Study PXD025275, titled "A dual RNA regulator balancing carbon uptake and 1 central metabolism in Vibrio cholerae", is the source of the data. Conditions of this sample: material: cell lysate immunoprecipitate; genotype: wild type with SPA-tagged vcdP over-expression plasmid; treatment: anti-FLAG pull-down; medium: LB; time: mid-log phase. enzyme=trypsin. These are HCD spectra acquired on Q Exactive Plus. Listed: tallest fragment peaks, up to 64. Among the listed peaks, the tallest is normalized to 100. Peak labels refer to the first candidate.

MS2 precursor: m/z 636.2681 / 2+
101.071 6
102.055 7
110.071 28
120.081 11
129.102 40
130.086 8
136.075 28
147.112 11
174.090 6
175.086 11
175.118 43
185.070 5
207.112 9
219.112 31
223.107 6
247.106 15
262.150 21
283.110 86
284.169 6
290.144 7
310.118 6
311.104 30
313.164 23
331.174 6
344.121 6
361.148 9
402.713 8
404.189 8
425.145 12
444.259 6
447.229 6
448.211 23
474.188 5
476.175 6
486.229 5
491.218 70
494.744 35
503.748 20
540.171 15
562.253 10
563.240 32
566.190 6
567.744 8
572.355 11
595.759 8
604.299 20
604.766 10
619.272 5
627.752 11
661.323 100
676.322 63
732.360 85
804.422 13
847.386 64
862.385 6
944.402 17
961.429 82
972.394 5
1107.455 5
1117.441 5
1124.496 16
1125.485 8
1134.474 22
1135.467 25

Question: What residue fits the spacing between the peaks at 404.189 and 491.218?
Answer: Difference 87.029, in line with serine (S) (residue mass 87.032).

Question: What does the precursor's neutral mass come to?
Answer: The m/z less the proton mass (1.00728), all multiplied by 2, is 1270.522 Da.

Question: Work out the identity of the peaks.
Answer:
- 175.118: y_1
- 290.144: y_2
- 404.189: y_3
- 491.218: y_4
- 604.299: y_5
- 661.323: y_6
- 732.360: y_7
- 847.386: y_8
- 961.429: y_9
- 1124.496: y_10
- 311.104: b_2
- 425.145: b_3
- 540.171: b_4
- 474.188: y_4-NH3
- 944.402: y_9-NH3
- 1107.455: y_10-NH3
- 247.106: b_2-CH4SO
- 361.148: b_3-CH4SO
- 476.175: b_4-CH4SO
- 283.110: a_2
- 627.752: parent-NH3^2
- 136.075: immonium Y

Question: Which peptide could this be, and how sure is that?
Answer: M[+15.9949]YNDAGISNDR
Confidence: 99%
Close rivals: -